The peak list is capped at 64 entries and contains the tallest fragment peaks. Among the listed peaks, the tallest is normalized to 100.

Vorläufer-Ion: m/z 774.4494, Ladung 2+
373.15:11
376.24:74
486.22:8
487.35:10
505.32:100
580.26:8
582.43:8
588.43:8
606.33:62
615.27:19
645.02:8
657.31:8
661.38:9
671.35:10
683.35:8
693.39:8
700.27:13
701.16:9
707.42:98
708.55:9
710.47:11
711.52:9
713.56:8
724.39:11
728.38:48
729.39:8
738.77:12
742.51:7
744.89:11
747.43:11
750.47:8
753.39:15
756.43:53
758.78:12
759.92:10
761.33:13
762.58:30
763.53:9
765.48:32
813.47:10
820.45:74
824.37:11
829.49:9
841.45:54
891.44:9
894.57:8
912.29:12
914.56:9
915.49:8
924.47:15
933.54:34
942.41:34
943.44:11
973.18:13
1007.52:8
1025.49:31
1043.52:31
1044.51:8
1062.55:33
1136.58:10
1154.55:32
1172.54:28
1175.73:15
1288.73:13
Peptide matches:
- MQLLEIITTEK[TMT6plex] (confident)
Modified residues: a TMT 6/10/11-plex tag on K11
Molecular formula: C66[13C]4H123N14[15N]O21S
Monoisotopic mass: 1546.8843 Da
Error: -0.0 ppm
Share of listed intensity explained: 68%
Bonds covered: 9 of 10
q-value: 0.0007
From protein: Trifunctional enzyme subunit alpha, mitochondrial (HADHA, P40939)
Position in protein: 506-516
Stretches of unproven order: M1-Q2
Assignments: 373.15 b3; 376.24 y1; 486.22 b4; 505.32 y2; 606.33 y3; 615.27 b5; 645.02 y9^2; 707.42 y4; 708.55 y4 13C; 728.38 b6; 729.39 b6 13C; 765.48 prec-H2O^2; 813.47 a7; 820.45 y5; 824.37 b7-NH3; 841.45 b7; 924.47 b8-H2O; 933.54 y6; 942.41 b8; 943.44 b8 13C; 1025.49 b9-H2O; 1043.52 b9; 1062.55 y7; 1154.55 b10-H2O; 1172.54 b10; 1175.73 y8; 1288.73 y9

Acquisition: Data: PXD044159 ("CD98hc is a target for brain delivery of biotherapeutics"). Sample organism: Homo sapiens. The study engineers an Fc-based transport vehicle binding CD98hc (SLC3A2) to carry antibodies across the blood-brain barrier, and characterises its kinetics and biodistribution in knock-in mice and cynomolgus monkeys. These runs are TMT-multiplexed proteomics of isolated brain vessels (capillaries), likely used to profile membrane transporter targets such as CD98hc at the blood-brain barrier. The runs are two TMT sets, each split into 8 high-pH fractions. Digestion protease: trypsin. Spectra were acquired by CID fragmentation; the instrument was Orbitrap Fusion. MS2 resolution: low (0.5 m/z tolerance).